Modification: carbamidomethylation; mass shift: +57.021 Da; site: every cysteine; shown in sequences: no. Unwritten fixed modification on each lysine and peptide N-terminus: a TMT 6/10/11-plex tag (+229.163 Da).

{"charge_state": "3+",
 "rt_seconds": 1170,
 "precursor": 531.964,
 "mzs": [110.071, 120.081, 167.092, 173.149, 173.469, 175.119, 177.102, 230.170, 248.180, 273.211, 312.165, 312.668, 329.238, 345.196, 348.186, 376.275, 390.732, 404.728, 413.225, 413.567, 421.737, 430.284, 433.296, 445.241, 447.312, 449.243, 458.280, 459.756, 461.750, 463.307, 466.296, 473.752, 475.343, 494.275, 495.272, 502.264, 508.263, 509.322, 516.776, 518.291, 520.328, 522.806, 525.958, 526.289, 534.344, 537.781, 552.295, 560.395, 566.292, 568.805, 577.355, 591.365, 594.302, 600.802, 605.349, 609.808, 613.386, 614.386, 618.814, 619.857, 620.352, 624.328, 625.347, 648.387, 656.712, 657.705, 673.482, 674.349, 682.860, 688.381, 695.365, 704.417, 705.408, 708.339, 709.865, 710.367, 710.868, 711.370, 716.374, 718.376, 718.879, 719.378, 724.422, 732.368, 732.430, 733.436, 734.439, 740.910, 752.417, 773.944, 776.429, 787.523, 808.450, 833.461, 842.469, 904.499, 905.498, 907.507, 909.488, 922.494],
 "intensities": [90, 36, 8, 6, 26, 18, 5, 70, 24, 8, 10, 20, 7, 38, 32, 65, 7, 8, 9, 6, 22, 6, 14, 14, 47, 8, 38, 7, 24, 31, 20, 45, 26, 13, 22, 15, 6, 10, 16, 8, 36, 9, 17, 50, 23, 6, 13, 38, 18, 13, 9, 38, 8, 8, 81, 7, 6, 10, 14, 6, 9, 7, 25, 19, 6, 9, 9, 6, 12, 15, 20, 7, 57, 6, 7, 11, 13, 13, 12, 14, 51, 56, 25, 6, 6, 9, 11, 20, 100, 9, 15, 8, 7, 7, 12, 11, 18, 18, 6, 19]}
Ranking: none found
Precursor neutral mass: 1592.870 Da

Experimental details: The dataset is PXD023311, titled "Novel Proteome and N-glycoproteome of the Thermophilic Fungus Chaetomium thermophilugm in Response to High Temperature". Biological source: Thermochaetoides thermophila. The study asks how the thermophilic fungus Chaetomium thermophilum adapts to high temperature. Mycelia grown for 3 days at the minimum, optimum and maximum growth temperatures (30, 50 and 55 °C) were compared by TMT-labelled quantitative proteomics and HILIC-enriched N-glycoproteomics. The sample: strain: CGMCC 3.17990; material: mycelium; medium: CCM medium; time: 3 days growth; temperature: 30, 50 and 55 °C mixed in one TMT set; fraction: 13. enzyme=trypsin. Acquired on Q Exactive Plus with HCD.